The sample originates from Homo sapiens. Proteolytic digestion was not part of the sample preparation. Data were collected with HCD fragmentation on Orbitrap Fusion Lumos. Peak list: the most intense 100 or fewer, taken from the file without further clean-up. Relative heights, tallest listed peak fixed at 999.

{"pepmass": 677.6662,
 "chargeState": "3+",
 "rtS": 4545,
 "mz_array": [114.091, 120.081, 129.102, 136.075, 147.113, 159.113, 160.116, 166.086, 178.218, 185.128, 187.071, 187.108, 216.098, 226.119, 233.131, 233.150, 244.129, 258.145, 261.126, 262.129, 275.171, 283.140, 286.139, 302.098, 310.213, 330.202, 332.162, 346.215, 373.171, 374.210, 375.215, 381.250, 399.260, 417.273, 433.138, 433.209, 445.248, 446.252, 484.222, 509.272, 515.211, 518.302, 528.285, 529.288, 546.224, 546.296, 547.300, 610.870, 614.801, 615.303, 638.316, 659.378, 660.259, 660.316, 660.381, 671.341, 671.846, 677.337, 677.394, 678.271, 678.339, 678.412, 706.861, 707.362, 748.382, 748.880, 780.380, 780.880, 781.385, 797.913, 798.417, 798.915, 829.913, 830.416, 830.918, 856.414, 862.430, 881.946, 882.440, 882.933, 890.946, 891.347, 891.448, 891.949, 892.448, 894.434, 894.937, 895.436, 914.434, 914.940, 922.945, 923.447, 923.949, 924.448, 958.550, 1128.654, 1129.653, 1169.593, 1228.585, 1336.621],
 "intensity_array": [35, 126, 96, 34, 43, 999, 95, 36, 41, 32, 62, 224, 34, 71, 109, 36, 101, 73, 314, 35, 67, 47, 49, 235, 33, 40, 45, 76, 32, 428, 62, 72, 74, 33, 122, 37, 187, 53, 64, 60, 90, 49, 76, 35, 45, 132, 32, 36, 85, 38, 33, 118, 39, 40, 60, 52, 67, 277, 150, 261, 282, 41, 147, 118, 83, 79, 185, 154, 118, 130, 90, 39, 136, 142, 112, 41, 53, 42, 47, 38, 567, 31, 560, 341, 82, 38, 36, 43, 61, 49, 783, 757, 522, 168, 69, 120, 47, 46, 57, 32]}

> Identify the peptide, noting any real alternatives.
SVGEVM(ox)AIGRTFEESFQK [0.99]

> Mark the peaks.
120.081: Imm-F
129.102: y_1-H2O
147.113: y_1
159.113: a_2
160.116: a_2 13C
185.128: int(AI)
187.071: int(GE)
187.108: b_2
226.119: b_3-H2O
244.129: b_3
258.145: y_2-NH3
275.171: y_2
286.139: int(VGE)
332.162: int(M(ox)AI)
373.171: b_4
509.272: y_4
614.801: y_10²⁺
615.303: y_10²⁺ 13C
638.316: y_5
671.341: y_11²⁺
671.846: y_11²⁺ 13C
706.861: y_12²⁺
707.362: y_12²⁺ 13C
748.382: y_13-CH4SO²⁺
748.880: y_13-CH4SO²⁺ 13C
780.380: y_13²⁺
780.880: y_13²⁺ 13C
781.385: y_13²⁺ 13C2
797.913: y_14-CH4SO²⁺
798.417: y_14-CH4SO²⁺ 13C
798.915: y_14-CH4SO²⁺ 13C2
829.913: y_14²⁺
830.416: y_14²⁺ 13C
830.918: y_14²⁺ 13C2
862.430: y_15-CH4SO²⁺
890.946: y_16-CH4SO²⁺
891.448: y_16-CH4SO²⁺ 13C
891.949: y_16-CH4SO²⁺ 13C2
892.448: y_16-CH4SO²⁺ 13C3
894.434: y_15²⁺
894.937: y_15²⁺ 13C
895.436: y_15²⁺ 13C2
922.945: y_16²⁺
923.447: y_16²⁺ 13C
923.949: y_16²⁺ 13C2
924.448: y_16²⁺ 13C3
1228.585: y_10